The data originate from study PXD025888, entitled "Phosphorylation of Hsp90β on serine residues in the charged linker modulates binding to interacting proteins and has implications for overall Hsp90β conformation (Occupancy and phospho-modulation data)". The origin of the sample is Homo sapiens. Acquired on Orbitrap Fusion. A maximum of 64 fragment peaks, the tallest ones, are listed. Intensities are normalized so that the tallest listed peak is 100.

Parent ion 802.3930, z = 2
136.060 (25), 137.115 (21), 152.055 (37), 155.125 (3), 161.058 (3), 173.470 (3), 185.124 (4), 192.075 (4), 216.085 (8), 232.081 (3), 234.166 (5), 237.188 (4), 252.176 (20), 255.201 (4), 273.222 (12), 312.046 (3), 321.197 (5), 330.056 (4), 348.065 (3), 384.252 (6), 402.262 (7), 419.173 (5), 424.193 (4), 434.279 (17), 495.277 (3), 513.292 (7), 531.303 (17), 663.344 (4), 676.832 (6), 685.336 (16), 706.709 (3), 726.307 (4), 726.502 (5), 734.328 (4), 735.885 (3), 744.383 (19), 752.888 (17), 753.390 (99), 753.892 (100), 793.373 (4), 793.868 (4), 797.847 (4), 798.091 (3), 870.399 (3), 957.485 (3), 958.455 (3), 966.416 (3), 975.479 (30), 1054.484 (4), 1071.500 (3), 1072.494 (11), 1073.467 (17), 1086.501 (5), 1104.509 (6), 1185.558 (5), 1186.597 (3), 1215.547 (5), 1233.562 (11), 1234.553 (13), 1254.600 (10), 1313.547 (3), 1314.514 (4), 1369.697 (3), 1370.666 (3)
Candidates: {"K[+8.0142]K[+8.0142]EEPSQNDIS[+79.9663]PK[+8.0142]": 0.99}
Mods: a heavy SILAC label on K1, a heavy SILAC label on K2, phosphorylation on S11 and a heavy SILAC label on K13
Chemical formula: C45[13C]18H107N12[15N]6O27P
Bonds covered: 8 of 12
Neutral mass: 1602.771 Da
Order not shown by the fragments: P5-N8, D9-I10
Assignments: {"p-H3PO4++ iso1": 753.89, "p-H3PO4++": 753.39, "y9-H3PO4+": 975.48, "y1-H2O+": 137.12, "y2+": 252.18, "y4-H3PO4+": 434.28, "y9+": 1073.47, "b4+": 531.30, "y12-H3PO4++": 685.34, "y11-H3PO4+ iso1": 1234.55, "b2+": 273.22, "y11-H3PO4+": 1233.56, "b3+": 402.26, "b4-H2O+": 513.29, "b3-H2O+": 384.25, "y2-H2O+": 234.17, "y3-H3PO4+": 321.20, "y3+": 419.17, "y11-NH3+": 1314.51, "y6-H3PO4+": 663.34, "p-NH3++": 793.87, "y12++": 734.33, "p-H2O++": 793.37, "b8+": 957.49, "y1+": 155.13}